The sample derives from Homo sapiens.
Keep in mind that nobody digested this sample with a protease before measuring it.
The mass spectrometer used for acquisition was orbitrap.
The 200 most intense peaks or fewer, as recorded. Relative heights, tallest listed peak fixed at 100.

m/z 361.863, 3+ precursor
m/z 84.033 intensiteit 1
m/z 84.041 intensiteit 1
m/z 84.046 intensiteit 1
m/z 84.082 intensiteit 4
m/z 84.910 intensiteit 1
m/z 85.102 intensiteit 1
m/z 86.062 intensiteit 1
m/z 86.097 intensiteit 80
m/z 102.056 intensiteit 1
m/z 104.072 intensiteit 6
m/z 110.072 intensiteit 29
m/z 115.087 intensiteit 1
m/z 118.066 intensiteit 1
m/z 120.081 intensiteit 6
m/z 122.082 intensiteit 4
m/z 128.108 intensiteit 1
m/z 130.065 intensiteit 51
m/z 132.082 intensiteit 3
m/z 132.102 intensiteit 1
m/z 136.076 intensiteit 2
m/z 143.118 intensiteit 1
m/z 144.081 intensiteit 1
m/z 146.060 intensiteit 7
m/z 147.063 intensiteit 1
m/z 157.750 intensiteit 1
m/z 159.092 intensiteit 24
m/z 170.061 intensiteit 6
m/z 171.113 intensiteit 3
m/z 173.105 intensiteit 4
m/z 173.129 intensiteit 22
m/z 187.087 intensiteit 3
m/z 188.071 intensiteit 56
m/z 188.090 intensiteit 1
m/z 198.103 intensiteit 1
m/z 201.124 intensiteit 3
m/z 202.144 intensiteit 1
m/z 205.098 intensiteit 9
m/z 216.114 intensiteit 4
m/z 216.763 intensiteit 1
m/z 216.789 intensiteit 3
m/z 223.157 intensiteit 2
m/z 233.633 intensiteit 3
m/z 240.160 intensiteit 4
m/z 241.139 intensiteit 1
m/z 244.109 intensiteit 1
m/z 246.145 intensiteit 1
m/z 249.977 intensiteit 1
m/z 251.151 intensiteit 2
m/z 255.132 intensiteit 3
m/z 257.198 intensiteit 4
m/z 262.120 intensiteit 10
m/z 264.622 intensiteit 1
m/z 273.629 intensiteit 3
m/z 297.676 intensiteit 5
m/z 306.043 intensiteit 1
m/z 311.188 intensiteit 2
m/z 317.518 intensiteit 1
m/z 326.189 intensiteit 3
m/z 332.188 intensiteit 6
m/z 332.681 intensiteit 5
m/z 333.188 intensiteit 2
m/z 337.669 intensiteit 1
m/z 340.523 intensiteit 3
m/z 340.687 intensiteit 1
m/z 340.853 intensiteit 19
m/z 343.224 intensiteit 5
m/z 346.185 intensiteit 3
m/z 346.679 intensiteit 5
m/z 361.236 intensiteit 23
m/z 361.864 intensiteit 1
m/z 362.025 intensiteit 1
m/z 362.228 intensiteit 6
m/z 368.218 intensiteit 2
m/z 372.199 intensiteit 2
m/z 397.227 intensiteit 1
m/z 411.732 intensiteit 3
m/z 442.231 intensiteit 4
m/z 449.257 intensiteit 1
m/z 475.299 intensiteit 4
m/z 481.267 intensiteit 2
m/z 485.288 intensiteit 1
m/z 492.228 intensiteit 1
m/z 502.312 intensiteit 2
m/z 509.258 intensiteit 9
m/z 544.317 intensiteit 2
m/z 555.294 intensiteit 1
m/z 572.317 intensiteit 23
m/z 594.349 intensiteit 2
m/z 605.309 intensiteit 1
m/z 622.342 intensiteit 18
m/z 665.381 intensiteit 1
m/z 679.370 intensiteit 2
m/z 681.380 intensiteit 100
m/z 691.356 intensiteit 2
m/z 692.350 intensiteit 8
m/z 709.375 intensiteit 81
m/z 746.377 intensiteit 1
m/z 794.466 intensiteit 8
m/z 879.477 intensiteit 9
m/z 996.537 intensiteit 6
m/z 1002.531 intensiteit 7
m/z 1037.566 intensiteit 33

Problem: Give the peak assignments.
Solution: y1 +W (205.098), y2 +G (262.120), y7++ (442.231), y8 +L (996.537), b2 +SL (201.124), b5 +RTN (572.317), b6 +H (709.375), b7++ +I (411.732), b8 +G (879.477), y1-H2O (187.087), y2-H2O (244.109), b5-NH3 (555.294), b6-NH3 (692.350), b6-H2O++ (346.185), b6-NH3++ (346.679), a2 (173.129), a6 (681.380), precursor+++ (361.864), int IG-CO (143.118), int IG (171.113), int HI-CO (223.157), int HI (251.151), int RTN (372.199), int RTNH (509.258), immonium L/I (86.097), immonium H (110.072), immonium W (159.092), y1-H2O isotope (188.090)

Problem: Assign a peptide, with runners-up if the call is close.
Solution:
1) SLRTNHIGW - 99%

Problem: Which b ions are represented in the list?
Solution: b2, b5, b6, b7 and b8.

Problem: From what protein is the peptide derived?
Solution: Formin-like protein 3 (FMNL3, Q8IVF7), residues 116 to 124; the same sequence is also encoded elsewhere (other genes: 2).

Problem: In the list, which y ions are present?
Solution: y1, y2, y7 and y8.